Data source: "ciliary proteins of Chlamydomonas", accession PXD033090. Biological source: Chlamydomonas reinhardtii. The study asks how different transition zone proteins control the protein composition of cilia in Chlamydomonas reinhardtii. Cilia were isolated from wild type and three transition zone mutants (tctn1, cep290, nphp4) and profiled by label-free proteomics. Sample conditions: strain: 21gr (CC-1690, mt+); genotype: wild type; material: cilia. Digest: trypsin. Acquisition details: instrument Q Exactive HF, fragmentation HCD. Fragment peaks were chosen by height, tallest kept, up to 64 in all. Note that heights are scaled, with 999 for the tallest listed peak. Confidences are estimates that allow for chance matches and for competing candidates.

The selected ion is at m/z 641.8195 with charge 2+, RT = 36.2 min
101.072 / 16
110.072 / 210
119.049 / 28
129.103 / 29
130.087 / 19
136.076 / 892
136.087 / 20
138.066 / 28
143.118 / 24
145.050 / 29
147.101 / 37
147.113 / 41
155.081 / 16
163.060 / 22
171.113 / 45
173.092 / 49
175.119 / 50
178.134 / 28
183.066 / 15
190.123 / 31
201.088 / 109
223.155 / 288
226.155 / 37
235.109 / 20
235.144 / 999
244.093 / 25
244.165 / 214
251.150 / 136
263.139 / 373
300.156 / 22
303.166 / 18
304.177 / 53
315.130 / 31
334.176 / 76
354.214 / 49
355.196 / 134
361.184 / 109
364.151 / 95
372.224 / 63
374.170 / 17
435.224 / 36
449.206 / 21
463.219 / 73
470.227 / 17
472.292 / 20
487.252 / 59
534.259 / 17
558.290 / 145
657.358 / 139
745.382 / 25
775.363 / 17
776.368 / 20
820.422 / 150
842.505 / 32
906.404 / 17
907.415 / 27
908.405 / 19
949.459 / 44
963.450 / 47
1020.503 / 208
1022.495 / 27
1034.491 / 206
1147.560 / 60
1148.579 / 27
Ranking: {"YVAEYVADQPK": "confident"}
PTMs: none; Chemical formula: C59H87N13O19; Theoretical neutral mass: 1281.6241 Da; Intensity explained: 71%; Backbone bonds with an ion: 9 of 10; Order not shown by the fragments: Y1-V2
Annotated peaks: imm(Q) at 101.072 | y1-18 at 129.103 | y1-17 at 130.087 | imm(Y) at 136.076 | int. VA-28 at 143.118 | y1 at 147.113 | int. VA at 171.113 | int. AE-28 at 173.092 | int. AE at 201.088 | y2-18 at 226.155 | a2 at 235.144 | int. DQ at 244.093 | y2 at 244.165 | b2 at 263.139 | int. VAE at 300.156 | int. ADQ at 315.130 | b3 at 334.176 | y3-18 at 354.214 | y3-17 at 355.196 | int. AEY at 364.151 | y3 at 372.224 | a4 at 435.224 | int. YVAD at 449.206 | b4 at 463.219 | y4-17 at 470.227 | y4 at 487.252 | y5 at 558.290 | y6 at 657.358 | y7 at 820.422 | y8 at 949.459 | y9 at 1020.503